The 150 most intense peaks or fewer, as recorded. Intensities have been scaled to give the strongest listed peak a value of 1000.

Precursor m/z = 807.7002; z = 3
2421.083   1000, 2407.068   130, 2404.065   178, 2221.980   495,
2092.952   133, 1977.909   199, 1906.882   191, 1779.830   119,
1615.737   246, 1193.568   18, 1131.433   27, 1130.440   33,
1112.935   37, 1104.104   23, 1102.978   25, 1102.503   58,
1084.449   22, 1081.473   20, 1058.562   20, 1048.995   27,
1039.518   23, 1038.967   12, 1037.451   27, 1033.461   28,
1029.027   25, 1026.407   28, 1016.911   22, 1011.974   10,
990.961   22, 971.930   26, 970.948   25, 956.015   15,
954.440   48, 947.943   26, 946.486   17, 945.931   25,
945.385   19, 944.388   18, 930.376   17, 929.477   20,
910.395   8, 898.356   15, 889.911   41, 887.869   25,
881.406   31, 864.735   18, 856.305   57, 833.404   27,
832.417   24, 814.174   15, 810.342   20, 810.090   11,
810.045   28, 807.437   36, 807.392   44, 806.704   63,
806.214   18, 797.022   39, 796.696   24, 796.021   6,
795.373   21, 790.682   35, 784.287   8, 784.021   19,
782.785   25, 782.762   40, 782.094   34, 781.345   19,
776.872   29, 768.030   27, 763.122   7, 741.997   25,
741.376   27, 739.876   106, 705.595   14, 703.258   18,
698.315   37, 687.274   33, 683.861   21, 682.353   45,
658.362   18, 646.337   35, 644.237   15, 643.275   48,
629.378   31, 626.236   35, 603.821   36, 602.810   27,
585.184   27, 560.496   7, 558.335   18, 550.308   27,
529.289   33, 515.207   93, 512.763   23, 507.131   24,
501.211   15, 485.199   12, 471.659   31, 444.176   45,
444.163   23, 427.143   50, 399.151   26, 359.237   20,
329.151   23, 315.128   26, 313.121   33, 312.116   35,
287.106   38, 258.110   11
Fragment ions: 359.24 (y3 +AIR), 558.34 (y6 +AGA), 629.38 (y7 +A), 929.48 (y9 +HY), 529.29 (y10++ +Q), 602.81 (y11++ +F), 646.34 (y12++ +S), 832.42 (y15++ +WDA), 889.91 (y16++ +D), 1906.88 (y17 +Q), 1977.91 (y18 +A), 2092.95 (y19 +D), 2221.98 (y20 +E), 784.02 (y21+++ +Q), 329.15 (b3 +AQE), 444.18 (b4 +D), 515.21 (b5 +A), 643.28 (b6 +Q), 944.39 (b8 +DW), 1130.44 (b10 +DA), 881.41 (y16-NH3++), 1102.50 (y20-H2O++), 1102.98 (y20-NH3++), 312.12 (b3-NH3), 427.14 (b4-NH3), 626.24 (b6-NH3), 887.87 (b15-H2O++), 2421.08 (precursor), 315.13 (int(DAQ)), 501.21 (int(AQDW)), 945.39 (b8 isotope)
Leading candidate: AQEDAQDWDASFQHYAAGAAIR
How sure: near certain, 99%
Close rivals: none close
Modifications: none
Chemical formula: C105H149N31O36
Monoisotopic mass: 2420.0782 Da
Precursor error: +0.3 ppm
Cleavages seen: 15 of 21
Organism: Caulobacter vibrioides

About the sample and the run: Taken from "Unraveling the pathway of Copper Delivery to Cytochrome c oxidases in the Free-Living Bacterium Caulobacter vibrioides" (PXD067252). Taxon: Caulobacter vibrioides NA1000. Experimental condition: strain: NA1000; material: whole cells. The proteins underwent trypsin digestion. Which instrument? timsTOF Pro.